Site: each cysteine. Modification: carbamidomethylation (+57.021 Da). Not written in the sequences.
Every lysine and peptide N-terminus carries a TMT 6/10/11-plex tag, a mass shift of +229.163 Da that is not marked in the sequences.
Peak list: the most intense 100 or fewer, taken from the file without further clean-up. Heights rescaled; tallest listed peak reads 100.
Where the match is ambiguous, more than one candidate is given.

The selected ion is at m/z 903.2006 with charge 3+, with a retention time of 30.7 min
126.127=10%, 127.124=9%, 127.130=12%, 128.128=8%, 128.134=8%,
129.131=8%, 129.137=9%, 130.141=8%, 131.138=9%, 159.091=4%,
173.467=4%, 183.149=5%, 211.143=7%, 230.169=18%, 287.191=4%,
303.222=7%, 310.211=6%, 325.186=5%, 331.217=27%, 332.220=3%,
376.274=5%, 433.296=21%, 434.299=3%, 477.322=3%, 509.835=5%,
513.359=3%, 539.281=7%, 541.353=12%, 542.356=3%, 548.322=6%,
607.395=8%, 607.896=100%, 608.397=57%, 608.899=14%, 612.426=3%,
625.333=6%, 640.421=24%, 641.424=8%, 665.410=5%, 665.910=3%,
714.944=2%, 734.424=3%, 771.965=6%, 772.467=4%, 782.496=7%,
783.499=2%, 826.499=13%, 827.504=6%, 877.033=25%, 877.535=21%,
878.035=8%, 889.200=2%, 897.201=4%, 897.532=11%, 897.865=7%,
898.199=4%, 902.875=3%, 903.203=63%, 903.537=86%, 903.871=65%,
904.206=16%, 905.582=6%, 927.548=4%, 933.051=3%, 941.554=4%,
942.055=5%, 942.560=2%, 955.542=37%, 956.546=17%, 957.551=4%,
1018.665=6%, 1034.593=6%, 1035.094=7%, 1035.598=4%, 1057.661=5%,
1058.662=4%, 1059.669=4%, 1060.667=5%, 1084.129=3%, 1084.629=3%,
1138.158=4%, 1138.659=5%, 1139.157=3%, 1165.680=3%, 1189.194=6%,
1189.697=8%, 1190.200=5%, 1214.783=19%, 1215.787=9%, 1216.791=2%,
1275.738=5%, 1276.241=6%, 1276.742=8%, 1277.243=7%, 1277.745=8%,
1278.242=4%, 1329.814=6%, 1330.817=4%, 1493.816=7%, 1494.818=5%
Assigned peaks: 376.274 = y1 +K, 433.296 = y2 +G, 548.322 = y3 +D, 905.582 = y4 +K, 1018.665 = y5 +L, 509.835 = y5^2, 1214.783 = y7 +PV, 607.896 = y7^2, 1329.814 = y8 +D, 665.410 = y8^2, 714.944 = y9^2 +V, 771.965 = y10^2 +N, 877.033 = y12^2 +PI, 941.554 = y13^2 +E, 1034.593 = y14^2 +W, 1084.129 = y15^2 +V, 1189.194 = y17^2 +PI, 331.217 = b1 +T, 541.353 = b3 +PI, 640.421 = b4 +V, 826.499 = b5 +W, 955.542 = b6 +E, 1165.680 = b8 +PI, 1493.816 = b11 +NVD, 1138.158 = b16^2, 303.222 = a1, 513.359 = a3, 612.426 = a4, 927.548 = a6, 897.201 = p-18^3, 897.532 = p-17^3, 903.203 = p^3, 183.149 = internal PI-28, 211.143 = internal PI, 310.211 = internal PIV, 325.186 = internal PIN, 539.281 = internal PINVD, 625.333 = internal PIVWE, 782.496 = internal PVLKD, 159.091 = Imm-W, 230.169 = whole tag, 126.127 = reporter ion, 127.124 = reporter ion, 127.130 = reporter ion, 128.128 = reporter ion, 128.134 = reporter ion, 129.131 = reporter ion, 129.137 = reporter ion, 130.141 = reporter ion, 131.138 = reporter ion, 332.220 = b1 isotope, 434.299 = y2 isotope, 542.356 = b3 isotope, 608.397 = y7^2 isotope, 608.899 = y7^2 2nd isotope, 641.424 = b4 isotope, 665.910 = y8^2 isotope, 772.467 = y10^2 isotope, 783.499 = internal PVLKD isotope, 827.504 = b5 isotope, 877.535 = y12^2 isotope, 878.035 = y12^2 2nd isotope, 897.865 = p-17^3 isotope, 898.199 = p-17^3 2nd isotope, 903.537 = p^3 isotope, 903.871 = p^3 2nd isotope, 904.206 = p^3 3rd isotope, 942.055 = y13^2 isotope, 942.560 = y13^2 2nd isotope, 956.546 = b6 isotope, 957.551 = b6 2nd isotope, 1035.094 = y14^2 isotope, 1035.598 = y14^2 2nd isotope, 1084.629 = y15^2 isotope, 1138.659 = b16^2 isotope, 1139.157 = b16^2 2nd isotope, 1189.697 = y17^2 isotope, 1190.200 = y17^2 2nd isotope, 1215.787 = y7 isotope, 1216.791 = y7 2nd isotope, 1330.817 = y8 isotope, 1494.818 = b11 isotope
Peptide call: TPIVWEPINVDPVLKDGK
Estimated confidence: 99%
Competing matches: none close
Modifications: only the fixed ones; Elemental formula: C118[13C]12H210N25[15N]3O33; Calculated mass: 2706.5929 Da; Matched intensity: 92%; Backbone bonds with an ion: 14 of 17; From protein: Isocitrate dehydrogenase [NAD] subunit 2, mitochondrial (CTHT_0033640, G0S5U4); Residues: 79-96; Taxon: Chaetomium thermophilum; Observed mass: 2706.580 Da; Residues the ladder does not order: P2-I3, P7-I8, P12-V13

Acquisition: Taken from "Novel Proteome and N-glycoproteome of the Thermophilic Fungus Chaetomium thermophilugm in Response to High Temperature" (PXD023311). The sample derives from Thermochaetoides thermophila. Protease: trypsin. Acquired on Q Exactive Plus with HCD.